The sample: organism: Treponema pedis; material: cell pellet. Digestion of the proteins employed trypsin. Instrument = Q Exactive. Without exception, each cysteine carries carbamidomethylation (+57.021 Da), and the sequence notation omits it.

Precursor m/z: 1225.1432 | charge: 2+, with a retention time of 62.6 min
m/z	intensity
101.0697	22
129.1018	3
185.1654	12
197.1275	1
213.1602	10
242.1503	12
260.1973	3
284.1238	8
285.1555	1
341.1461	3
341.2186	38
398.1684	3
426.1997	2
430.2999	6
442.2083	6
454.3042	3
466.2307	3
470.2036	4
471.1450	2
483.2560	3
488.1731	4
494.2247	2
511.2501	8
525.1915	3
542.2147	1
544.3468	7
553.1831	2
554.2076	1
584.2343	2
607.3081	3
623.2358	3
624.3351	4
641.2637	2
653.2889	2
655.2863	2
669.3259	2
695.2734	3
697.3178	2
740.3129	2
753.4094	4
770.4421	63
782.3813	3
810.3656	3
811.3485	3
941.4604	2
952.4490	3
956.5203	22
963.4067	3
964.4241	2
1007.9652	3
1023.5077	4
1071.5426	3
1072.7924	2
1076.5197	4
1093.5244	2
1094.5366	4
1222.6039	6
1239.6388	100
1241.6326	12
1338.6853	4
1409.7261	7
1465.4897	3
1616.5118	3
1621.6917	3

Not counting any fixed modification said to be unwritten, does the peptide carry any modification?
None.

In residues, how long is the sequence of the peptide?
23 residues in total.

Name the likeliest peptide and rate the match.
1. VLQISDNNGVAVPADWPENGLIK (confident, 99%)

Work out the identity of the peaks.
ion	m/z
imm(Q)	101.0697
y1-H2O	129.1018
a2	185.1654
internal-VP	197.1275
b2	213.1602
internal-LQ	242.1503
y2	260.1973
internal-PAD	284.1238
internal-NGL	285.1555
internal-PEN	341.1461
b3	341.2186
internal-PENG	398.1684
y4	430.2999
b4	454.3042
internal-PADW	470.2036
internal-PENGL	511.2501
y5	544.3468
internal-PENGLI	624.3351
y7-NH3	753.4094
y7	770.4421
b9	941.4604
y8	956.5203
b10-NH3	1023.5077
y9	1071.5426
b11-NH3	1094.5366
y11-NH3	1222.6039
y11	1239.6388